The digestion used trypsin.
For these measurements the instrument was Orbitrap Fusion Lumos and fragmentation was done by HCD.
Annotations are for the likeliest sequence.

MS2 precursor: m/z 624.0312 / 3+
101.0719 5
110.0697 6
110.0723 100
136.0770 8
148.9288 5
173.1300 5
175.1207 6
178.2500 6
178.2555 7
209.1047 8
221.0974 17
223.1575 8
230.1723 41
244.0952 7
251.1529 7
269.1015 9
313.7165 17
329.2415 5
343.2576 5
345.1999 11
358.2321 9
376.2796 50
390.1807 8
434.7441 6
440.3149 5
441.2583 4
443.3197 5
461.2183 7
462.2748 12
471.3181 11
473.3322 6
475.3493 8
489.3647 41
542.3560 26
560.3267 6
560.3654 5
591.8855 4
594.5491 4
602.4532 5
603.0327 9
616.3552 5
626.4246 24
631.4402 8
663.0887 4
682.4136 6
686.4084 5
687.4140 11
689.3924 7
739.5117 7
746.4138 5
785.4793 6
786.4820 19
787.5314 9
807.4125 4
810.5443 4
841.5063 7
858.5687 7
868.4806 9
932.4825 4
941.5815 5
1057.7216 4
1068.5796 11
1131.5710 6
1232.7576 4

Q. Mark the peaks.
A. y1 (376.2796), y2 (489.3647), y3 (626.4246), y3²⁺ (313.7165), y4 (739.5117), y5 (810.5443), b2 (358.2321), b3 (471.3181), b4 (542.3560), b5 (689.3924), b6 (746.4138), b8 (932.4825), b10 (1131.5710), b6-CH4SO (682.4136), b8-CH4SO (868.4806), a3 (443.3197), int(IH-CO) (223.1575), int(DQ) (244.0952), int(IH) (251.1529), imm Q (101.0719), imm H (110.0723), intact tag (230.1723)

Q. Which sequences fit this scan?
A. {"[TMT6plex]-GALAM[Oxidation]GADQAIHIK[TMT6plex]": "99%"}

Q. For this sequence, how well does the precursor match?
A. The error is +9.1 ppm, given a calculated m/z of 624.0255.